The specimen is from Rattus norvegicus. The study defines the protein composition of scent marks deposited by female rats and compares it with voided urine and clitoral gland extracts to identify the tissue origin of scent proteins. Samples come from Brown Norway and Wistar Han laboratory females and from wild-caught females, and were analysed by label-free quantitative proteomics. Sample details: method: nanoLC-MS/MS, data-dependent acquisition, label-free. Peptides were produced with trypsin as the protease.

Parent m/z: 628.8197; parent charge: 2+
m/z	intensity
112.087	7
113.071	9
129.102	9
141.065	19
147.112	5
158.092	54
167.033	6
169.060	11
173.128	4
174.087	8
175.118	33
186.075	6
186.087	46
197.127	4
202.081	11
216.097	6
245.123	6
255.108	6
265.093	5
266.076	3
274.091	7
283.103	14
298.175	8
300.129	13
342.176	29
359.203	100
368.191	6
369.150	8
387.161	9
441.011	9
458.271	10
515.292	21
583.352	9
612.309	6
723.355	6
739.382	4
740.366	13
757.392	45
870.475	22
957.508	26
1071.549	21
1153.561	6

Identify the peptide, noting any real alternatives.
NANSLQNGVPSR (confidence 99%)

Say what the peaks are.
* 112.087 = imm. R-NH3
* 158.092 = a2
* 169.060 = b2-NH3
* 174.087 = NS-CO internal
* 175.118 = y1
* 186.087 = b2
* 197.127 = VP internal
* 202.081 = NS internal
* 245.123 = y2-NH3
* 283.103 = b3-NH3
* 300.129 = b3
* 342.176 = y3-NH3
* 359.203 = y3
* 368.191 = NGVP internal
* 369.150 = b4-H2O
* 387.161 = b4
* 458.271 = y4
* 515.292 = y5
* 612.309 = y6-NH3
* 739.382 = y7-H2O
* 740.366 = y7-NH3
* 757.392 = y7
* 870.475 = y8
* 957.508 = y9
* 1071.549 = y10

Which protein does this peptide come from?
LOC500183 protein (LOC500183, Q4KM66), residues 70 to 81 (other genes whose proteins hold it: 2).